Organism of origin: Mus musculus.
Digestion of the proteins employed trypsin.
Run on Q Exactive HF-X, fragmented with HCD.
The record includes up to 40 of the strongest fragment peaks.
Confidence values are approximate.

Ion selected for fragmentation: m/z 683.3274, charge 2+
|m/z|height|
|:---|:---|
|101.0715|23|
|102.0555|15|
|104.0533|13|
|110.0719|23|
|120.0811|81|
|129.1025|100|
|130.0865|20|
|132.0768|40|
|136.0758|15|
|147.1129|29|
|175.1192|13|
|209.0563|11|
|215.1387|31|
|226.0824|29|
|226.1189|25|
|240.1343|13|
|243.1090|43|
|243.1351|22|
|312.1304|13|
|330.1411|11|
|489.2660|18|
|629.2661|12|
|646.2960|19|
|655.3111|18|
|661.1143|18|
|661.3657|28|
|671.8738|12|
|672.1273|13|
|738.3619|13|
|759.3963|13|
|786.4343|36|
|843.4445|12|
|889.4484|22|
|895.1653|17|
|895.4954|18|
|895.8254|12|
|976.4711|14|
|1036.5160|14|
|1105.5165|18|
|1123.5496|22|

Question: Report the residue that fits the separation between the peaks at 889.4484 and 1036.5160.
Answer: Peak-to-peak difference 147.0676; matches phenylalanine (F), residue mass 147.0684.

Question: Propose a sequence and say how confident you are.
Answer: NQSFCPTVNLDK
Certainty: 0.99

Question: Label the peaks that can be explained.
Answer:
101.0715  Imm-Q
120.0811  Imm-F
129.1025  y1-H2O
130.0865  y1-NH3
147.1129  y1
226.0824  b2-NH3
243.1090  b2
312.1304  b3-H2O
330.1411  b3
489.2660  y4
786.4343  y7
889.4484  y8
1036.5160  y9
1123.5496  y10

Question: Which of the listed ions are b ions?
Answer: b2 and b3.

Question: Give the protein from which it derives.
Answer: Large ribosomal subunit protein uL15 (Rpl27a, P14115), residues 66 to 77.

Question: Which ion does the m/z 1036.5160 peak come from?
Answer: m/z 1036.5160 is identified as y9, representing the last 9 residues (FCPTVNLDK), charge 1+.

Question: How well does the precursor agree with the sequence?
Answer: The error is +0.6 ppm, given a calculated m/z of 683.3270.